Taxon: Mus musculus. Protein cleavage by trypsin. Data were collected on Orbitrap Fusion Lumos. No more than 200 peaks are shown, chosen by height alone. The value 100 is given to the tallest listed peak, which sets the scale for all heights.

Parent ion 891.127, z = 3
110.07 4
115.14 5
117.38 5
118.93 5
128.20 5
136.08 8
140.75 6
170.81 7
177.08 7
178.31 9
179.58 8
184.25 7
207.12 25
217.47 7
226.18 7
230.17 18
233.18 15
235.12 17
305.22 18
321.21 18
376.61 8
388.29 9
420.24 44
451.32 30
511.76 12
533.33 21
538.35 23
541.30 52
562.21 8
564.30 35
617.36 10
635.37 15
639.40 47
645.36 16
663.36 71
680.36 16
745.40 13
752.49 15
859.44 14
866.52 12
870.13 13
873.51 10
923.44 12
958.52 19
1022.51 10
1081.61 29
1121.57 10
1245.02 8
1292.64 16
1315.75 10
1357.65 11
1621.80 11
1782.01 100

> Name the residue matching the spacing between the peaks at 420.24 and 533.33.
The residue mass of leucine or isoleucine (L/I) is 113.08, which matches the gap of 113.09.

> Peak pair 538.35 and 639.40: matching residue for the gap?
Observed 101.05, residue mass 101.05, matched to threonine (T).

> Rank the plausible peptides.
(tmtpro)-DLM(ox)ENVYGNPHSQNITSK(tmtpro) (high, 99%)

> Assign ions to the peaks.
451.32 y1
538.35 y2
639.40 y3
752.49 y4
866.52 y5
1081.61 y7
1315.75 y9
420.24 b1
533.33 b2
680.36 b3
923.44 b5
1022.51 b6
745.40 b4-CH4SO
859.44 b5-CH4SO
958.52 b6-CH4SO
1292.64 b9-CH4SO
110.07 imm H
136.08 imm Y
305.22 whole tag

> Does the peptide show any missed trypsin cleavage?
No, none.

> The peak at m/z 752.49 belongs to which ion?
For m/z 752.49, the assignment is y4: the last 4 residues (ITSK), charge 1+.

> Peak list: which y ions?
y1, y2, y3, y4, y5, y7 and y9.